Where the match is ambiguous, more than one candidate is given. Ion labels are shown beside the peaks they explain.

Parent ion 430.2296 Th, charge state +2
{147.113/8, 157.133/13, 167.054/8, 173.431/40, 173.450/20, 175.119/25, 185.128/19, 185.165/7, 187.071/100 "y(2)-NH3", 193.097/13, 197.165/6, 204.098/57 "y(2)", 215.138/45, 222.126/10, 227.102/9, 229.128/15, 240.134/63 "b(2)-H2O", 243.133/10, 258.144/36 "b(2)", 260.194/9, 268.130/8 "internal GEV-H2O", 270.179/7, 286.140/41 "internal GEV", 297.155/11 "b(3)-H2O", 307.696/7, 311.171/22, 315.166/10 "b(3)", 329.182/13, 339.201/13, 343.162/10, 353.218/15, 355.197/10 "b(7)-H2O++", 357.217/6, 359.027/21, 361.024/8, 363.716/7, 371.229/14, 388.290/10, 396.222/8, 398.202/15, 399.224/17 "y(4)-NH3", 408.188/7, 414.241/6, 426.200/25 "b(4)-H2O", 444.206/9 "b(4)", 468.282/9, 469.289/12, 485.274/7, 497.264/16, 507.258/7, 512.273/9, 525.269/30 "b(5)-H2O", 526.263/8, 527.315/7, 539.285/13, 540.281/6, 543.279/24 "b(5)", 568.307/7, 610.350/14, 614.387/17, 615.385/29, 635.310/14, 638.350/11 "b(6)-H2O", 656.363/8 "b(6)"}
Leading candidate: EKGEVLAN
Match probability: 0.95
Also possible: nothing close
Modified residues: none | Monoisotopic mass: 858.4447 Da | Intensity explained: 43% | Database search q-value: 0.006 | Source protein: Electron transfer flavoprotein subunit alpha (etfA3, Q18AQ5) | Location: 329-336 | Measured neutral mass: 858.445 Da

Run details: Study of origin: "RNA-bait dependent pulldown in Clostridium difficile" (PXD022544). Taxon: Clostridioides difficile 630. Bait RNAs coupled to adaptor-biotin streptavidin Dynabeads M-270; lysate applied, washed, eluted with LDS sample buffer; LC-MS/MS on Orbitrap Fusion. Recorded for this sample: strain: 630; material: cell lysate; extract: RNA-bait pull-down eluate (streptavidin beads). Proteins were subjected to digestion with trypsin. Fragmentation was carried out by HCD, with Orbitrap Fusion as the instrument.